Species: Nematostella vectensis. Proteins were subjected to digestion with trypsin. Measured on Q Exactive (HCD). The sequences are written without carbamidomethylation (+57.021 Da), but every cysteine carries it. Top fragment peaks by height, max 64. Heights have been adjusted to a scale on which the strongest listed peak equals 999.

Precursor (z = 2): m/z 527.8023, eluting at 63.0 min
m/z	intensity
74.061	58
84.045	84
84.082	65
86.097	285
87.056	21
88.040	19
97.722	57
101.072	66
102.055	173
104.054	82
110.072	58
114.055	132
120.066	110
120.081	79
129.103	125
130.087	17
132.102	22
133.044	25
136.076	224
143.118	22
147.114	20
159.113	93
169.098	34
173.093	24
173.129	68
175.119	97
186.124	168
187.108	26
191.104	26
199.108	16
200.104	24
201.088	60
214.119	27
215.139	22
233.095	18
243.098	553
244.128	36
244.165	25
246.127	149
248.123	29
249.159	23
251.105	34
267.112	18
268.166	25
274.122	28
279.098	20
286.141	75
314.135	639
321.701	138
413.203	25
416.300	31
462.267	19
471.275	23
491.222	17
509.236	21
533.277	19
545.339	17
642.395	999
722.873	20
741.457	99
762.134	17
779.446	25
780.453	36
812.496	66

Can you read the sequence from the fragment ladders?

Precursor: m/z 527.8023; charge: 2+; neutral mass: 1053.590 Da.

y-ion ladder, read starting at the C-terminus, from H2O plus a proton (19.018):
y1 175.119: +156.101 = R
y3 416.300: +241.181 = maybe K + L/I; order not shown
y4 545.339: +129.039 = E
y5 642.395: +97.056 = P
y6 741.457: +99.062 = V
y7 812.496: +71.039 = A
Spacing between the final y ion and MH+: 242.10 = maybe N + Q; order not shown

Starting from a proton (1.007), the b series reads from the N-terminus:
b1 114.055: +113.048 = A with the terminal +42.01
b2 243.098: +129.043 = E
b3 314.135: +71.037 = A
b4 413.203: +99.068 = V

What the steps support is [Acetyl]-AEAVPE<gap 241.181>R; they leave the rest open.

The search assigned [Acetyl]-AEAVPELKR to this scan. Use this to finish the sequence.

- LK: calculated 241.179, observed 241.181
Total: 1053.582 Da calculated, 1053.590 Da from the precursor.

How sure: firm, 99%
Fragment matches:
  84.045 E-H2O immonium
  84.082 K-NH3 immonium
  86.097 L/I immonium
  102.055 E immonium
  114.055 b1
  173.093 EA-CO internal
  175.119 y1
  201.088 EA internal
  243.098 b2
  268.166 AVP internal
  286.141 a3
  314.135 b3
  321.701 y5++
  413.203 b4
  416.300 y3
  462.267 y8-H2O++
  471.275 y8++
  545.339 y4
  642.395 y5
  741.457 y6
  812.496 y7